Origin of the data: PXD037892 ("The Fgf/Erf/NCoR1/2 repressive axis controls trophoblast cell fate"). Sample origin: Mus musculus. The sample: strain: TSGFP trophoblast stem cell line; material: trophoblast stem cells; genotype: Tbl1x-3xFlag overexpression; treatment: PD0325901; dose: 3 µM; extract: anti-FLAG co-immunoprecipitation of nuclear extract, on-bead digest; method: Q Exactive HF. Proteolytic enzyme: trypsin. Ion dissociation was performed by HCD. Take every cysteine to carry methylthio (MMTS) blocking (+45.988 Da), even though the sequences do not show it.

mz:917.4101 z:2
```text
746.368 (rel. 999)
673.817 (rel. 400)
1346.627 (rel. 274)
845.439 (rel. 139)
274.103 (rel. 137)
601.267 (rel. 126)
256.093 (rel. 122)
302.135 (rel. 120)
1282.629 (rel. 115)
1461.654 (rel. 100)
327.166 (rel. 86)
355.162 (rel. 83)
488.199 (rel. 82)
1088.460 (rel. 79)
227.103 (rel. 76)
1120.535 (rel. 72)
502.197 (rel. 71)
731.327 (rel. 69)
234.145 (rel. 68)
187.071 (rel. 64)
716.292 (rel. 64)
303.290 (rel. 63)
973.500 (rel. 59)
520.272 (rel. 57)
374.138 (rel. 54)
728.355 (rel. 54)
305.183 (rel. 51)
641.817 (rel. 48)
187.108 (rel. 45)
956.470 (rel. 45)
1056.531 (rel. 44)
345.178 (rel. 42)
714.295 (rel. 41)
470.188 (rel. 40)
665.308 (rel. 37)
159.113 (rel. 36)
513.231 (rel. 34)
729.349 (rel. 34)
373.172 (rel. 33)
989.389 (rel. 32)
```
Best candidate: ADSVDPEM[Oxidation]QVPENTASK
Assignment confidence: 0.99
Modifications: oxidation on M8 | Molecular formula: C74H120N20O32S | Theoretical neutral mass: 1832.8098 Da | Mass error: -2.3 ppm | Share of listed intensity explained: 95% | Cleavages seen: 11 of 16 | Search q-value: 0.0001 | Neutral mass: 1832.806 Da | Residues the ladder does not order: A1-D2, P6-E7, P11-E12, N13-T14, S16-K17
Ions assigned: 159.113: internal-SV-CO; 187.071: b2; 187.108: internal-SV; 227.103: internal-PE; 234.145: y2; 256.093: b3-H2O; 274.103: b3; 302.135: internal-DSV; 305.183: y3; 345.178: a4; 355.162: b4-H2O; 373.172: b4; 374.138: internal-PEM[Oxidation]; 470.188: b5-H2O; 488.199: b5; 502.197: internal-PEM[Oxidation]Q; 513.231: internal-PENTA; 520.272: y5; 601.267: internal-PEM[Oxidation]QV; 641.817: y12-CH4SO^2; 665.308: y12-NH3^2; 673.817: y12^2; 714.295: b7; 728.355: y7-H2O; 729.349: y7-NH3; 731.327: y13^2; 746.368: y7; 845.439: y8; 956.470: y9-NH3; 973.500: y9; 989.389: b9; 1056.531: y10-CH4SO; 1088.460: b10; 1120.535: y10; 1282.629: y12-CH4SO; 1346.627: y12; 1461.654: y13